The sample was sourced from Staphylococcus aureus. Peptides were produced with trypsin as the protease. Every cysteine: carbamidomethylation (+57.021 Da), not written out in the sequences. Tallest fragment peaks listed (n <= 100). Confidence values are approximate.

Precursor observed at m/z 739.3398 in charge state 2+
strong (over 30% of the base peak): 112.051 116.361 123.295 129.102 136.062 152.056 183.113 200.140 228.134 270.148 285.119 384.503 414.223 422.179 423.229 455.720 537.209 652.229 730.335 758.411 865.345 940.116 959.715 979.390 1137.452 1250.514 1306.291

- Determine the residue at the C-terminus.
  Arginine, written R.

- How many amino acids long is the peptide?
  The peptide is 13 residues long.

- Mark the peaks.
  422.179 y3 +CSR, 537.209 y4 +N(deam), 652.229 y5 +D, 865.345 y7 +NV, 979.390 y8 +N, 1137.452 y10 +GT, 228.134 b2 +QV, 200.140 a2, 730.335 p-H2O++

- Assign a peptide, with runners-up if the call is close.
  * QVIGTNNVDN(deam)CSR (almost certain, 99%)